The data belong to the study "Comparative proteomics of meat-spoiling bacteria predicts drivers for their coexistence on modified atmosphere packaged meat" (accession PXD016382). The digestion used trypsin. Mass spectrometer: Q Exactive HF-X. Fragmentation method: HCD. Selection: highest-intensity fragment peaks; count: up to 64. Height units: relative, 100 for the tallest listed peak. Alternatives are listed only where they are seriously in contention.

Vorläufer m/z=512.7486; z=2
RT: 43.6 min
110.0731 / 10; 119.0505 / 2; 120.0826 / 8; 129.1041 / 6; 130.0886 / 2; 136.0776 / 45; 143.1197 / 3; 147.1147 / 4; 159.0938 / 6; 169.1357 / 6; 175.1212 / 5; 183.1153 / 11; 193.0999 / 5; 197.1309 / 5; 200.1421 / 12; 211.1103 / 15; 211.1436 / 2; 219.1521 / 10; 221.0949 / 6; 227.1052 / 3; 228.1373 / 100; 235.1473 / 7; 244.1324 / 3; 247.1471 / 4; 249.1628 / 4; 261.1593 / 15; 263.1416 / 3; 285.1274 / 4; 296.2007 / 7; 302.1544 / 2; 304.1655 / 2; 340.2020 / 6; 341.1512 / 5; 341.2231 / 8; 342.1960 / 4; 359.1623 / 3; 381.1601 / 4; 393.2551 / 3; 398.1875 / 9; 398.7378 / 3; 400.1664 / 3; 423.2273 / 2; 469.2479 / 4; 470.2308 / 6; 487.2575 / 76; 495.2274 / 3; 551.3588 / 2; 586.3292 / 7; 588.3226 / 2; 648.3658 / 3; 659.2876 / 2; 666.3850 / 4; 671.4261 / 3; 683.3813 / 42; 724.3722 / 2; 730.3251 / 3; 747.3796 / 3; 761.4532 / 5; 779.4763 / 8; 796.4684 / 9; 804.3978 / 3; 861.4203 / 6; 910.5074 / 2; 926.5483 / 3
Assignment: YGSETFHAL (0.70)
Peaks accounted for:
- 340.20: y3
- 588.32: y5
- 804.40: y7
- 861.42: y8
- 221.09: b2
- 193.10: a2
- 110.07: Imm-H
- 120.08: Imm-F
- 136.08: Imm-Y